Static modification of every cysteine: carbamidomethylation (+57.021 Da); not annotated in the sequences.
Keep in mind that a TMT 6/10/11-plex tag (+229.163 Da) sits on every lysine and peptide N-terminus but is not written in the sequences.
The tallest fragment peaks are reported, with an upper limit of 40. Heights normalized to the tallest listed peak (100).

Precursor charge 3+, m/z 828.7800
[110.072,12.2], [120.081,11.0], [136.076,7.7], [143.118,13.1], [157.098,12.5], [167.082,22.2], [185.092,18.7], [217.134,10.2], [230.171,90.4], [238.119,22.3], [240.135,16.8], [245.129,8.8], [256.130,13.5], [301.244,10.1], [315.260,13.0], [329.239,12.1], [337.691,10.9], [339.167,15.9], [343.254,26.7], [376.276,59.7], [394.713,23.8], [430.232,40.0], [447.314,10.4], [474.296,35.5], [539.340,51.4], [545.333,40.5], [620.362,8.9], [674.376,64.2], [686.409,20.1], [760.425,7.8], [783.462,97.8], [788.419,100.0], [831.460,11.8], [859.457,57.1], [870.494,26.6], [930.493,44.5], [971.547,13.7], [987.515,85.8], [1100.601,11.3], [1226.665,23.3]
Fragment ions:
376.276,y1 +K
539.340,y2 +Y
686.409,y3 +F
783.462,y4 +P
870.494,y5 +S
971.547,y6 +T
1226.665,y9 +PSA
343.254,b1 +I
474.296,b2 +M
545.333,b3 +A
674.376,b4 +E
788.419,b5 +N
859.457,b6 +A
930.493,b7 +A
987.515,b8 +G
1100.601,b9 +I
315.260,a1
760.425,a5
831.460,a6
157.098,internal-PS-CO
167.082,internal-PS-H2O
185.092,internal-PS
217.134,internal-PF-CO
238.119,internal-SAP-H2O
245.129,internal-PF
256.130,internal-SAP
120.081,imm. F
136.076,imm. Y
230.171,intact tag
Top candidate: IMAENAAGISAPSATSPFYK (0.99)
Modified residues: only the fixed ones | Monoisotopic mass: 2483.3136 Da | Precursor error: +1.8 ppm | Cleavages seen: 16 of 19 | Species: Mus musculus | Measured neutral mass: 2483.318 Da | Residues whose order the peaks leave open: S10-A11, P12-A14

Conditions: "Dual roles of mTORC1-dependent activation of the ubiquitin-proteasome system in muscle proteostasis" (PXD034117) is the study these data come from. The sample material stems from Mus musculus. Conditions of this sample: material: skeletal muscle. enzyme=trypsin. MS/MS acquired on Q Exactive HF.